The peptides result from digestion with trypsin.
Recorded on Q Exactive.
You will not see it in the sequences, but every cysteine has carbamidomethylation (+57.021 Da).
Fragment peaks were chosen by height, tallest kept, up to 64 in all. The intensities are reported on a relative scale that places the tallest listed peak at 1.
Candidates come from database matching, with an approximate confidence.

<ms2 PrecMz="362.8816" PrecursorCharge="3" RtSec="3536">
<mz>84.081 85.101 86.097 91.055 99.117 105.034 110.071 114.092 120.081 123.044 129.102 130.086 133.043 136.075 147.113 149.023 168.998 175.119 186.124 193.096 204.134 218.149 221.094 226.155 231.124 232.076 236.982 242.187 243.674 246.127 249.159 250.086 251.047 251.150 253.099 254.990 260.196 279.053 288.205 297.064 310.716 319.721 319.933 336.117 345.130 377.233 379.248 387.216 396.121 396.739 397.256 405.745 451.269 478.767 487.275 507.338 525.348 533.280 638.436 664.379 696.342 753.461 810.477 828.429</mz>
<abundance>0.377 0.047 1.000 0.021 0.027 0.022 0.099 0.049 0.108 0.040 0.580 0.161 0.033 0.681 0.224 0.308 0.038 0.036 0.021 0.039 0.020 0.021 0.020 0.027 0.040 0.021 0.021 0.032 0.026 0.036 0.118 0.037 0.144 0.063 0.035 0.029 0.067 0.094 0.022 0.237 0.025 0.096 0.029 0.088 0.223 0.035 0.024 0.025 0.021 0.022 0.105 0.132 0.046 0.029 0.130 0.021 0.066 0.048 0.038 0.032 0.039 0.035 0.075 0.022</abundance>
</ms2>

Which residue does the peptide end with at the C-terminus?
K, lysine.

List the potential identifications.
* LYGDLKHLK | very high, 99%

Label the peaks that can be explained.
* 147.11 = y1 +K
* 260.20 = y2 +L
* 397.26 = y3 +H
* 525.35 = y4 +K
* 638.44 = y5 +L
* 319.72 = y5++
* 753.46 = y6 +D
* 377.23 = y6++
* 810.48 = y7 +G
* 405.75 = y7++
* 487.28 = y8++ +Y
* 129.10 = y1-H2O
* 130.09 = y1-NH3
* 242.19 = y2-H2O
* 507.34 = y4-H2O
* 396.74 = y7-H2O++
* 478.77 = y8-NH3++
* 249.16 = a2
* 251.15 = int. HL
* 336.12 = int. YGD
* 84.08 = imm(K-NH3)
* 86.10 = imm(L/I)
* 110.07 = imm(H)
* 136.08 = imm(Y)

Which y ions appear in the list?
y1, y2, y3, y4, y5, y6, y7 and y8.